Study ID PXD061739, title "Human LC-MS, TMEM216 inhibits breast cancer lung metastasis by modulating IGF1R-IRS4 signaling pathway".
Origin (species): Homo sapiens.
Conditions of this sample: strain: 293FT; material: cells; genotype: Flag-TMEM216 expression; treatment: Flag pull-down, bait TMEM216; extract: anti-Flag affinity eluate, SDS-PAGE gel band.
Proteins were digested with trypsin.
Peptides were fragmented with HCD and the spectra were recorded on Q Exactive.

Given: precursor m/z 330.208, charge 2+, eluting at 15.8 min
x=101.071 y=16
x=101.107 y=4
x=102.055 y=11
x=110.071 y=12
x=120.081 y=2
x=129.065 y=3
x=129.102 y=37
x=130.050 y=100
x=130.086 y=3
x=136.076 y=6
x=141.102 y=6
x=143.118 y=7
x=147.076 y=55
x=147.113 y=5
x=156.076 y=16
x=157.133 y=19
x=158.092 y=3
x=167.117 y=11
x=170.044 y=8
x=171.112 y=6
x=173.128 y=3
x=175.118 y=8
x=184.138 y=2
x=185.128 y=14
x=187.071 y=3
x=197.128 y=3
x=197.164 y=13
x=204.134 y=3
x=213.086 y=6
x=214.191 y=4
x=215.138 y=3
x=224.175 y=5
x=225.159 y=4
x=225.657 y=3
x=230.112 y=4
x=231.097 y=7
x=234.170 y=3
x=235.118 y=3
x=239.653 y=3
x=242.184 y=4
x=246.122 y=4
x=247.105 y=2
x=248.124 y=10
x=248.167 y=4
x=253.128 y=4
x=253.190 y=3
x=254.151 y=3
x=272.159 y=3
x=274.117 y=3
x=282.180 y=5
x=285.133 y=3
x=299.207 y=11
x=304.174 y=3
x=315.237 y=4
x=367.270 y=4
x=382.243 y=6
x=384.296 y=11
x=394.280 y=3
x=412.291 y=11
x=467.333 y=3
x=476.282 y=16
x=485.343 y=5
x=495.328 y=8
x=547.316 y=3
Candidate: TIGVAAK - 55%; or another sequence or form - 45%
Interpreted peaks: y1 147.113; b2 215.138; b3 272.159; y1-H2O 129.102; y1-NH3 130.086; b2-H2O 197.128; b3-H2O 254.151; immonium K 101.107